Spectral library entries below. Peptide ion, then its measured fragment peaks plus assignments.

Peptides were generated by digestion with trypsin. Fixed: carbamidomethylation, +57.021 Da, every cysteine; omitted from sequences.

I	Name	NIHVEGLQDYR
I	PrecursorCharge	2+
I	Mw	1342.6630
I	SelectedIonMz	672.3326
| MZ | int | label |
| --- | --- | --- |
| 229.12 | 2 | int. VE |
| 231.13 | 1 |  |
| 233.13 | 1 |  |
| 300.15 | 1 |  |
| 302.17 | 1 |  |
| 320.16 | 1 |  |
| 338.18 | 9 | y2 |
| 347.18 | 4 | b3-H2O |
| 365.19 | 12 | b3 |
| 414.19 | 2 |  |
| 436.26 | 2 |  |
| 437.26 | 2 |  |
| 447.23 | 2 | b4-NH3 |
| 453.21 | 2 | y3 |
| 464.26 | 4 | b4 |
| 545.78 | 1 |  |
| 546.23 | 1 |  |
| 565.31 | 2 | a5 |
| 593.30 | 5 | b5 |
| 606.81 | 1 | y10-NH3²⁺ |
| 615.32 | 2 | y10²⁺ |
| 615.82 | 3 |  |
| 620.31 | 2 |  |
| 705.39 | 4 |  |
| 751.37 | 10 | y6 |
| 763.40 | 1 | b7 |
| 776.42 | 1 |  |
| 833.44 | 6 |  |
| 880.42 | 10 | y7 |
| 932.51 | 1 |  |
| 979.48 | 5 | y8 |
| 980.46 | 1 |  |
| 1006.50 | 4 | b9 |
| 1030.57 | 1 |  |
| 1116.54 | 44 | y9 |
| 1144.63 | 2 |  |
| 1307.63 | 3 |  |
| 1326.64 | 13 |  |
| 1343.66 | 100 | precursor |
Reliability: very strong